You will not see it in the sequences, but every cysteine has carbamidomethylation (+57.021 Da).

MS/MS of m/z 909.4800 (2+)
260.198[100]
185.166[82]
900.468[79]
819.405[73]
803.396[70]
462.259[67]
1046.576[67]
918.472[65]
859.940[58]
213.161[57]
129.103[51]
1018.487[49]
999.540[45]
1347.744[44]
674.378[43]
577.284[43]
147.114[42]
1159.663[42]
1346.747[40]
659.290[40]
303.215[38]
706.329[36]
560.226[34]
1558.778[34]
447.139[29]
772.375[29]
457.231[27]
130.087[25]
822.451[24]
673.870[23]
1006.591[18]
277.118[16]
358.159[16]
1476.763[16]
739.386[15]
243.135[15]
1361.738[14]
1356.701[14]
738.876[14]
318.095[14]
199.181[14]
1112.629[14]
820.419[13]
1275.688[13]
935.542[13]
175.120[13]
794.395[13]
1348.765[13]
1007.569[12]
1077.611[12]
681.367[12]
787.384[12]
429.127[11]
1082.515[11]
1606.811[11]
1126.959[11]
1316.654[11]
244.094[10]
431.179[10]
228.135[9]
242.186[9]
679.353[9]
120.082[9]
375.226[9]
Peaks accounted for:
| m/z | ion |
|---|---|
| 147.114 | y1 +K |
| 260.198 | y2 +L |
| 375.226 | y3 +D |
| 462.259 | y4 +S |
| 577.284 | y5 +D |
| 706.329 | y6 +E |
| 819.405 | y7 +L |
| 918.472 | y8 +V |
| 1046.576 | y9 +K |
| 1112.629 | b10 |
| 1356.701 | b12 +ED |
| 1558.778 | b14 +SD |
| 129.103 | y1-H2O |
| 130.087 | y1-NH3 |
| 242.186 | y2-H2O |
| 900.468 | precursor-H2O 2+ |
| 318.095 | internal DSD |
| 358.159 | internal LED |
| 431.179 | internal DSDL |
| 447.139 | internal EDSD |
| 457.231 | internal VLED |
Top candidate: STMKPVQKVLEDSDLK
Confidence: 90%
Modifications: none
Molecular formula: C78H136N20O27S
Theoretical neutral mass: 1816.9605 Da
Mass error: -8.2 ppm
Taxon: Homo sapiens
Neutral mass: 1816.945 Da
Order not shown by the fragments: S1-Q7

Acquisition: Material from Homo sapiens was analysed. Enzymatic digestion was performed using trypsin. Note that fragmentation was by HCD.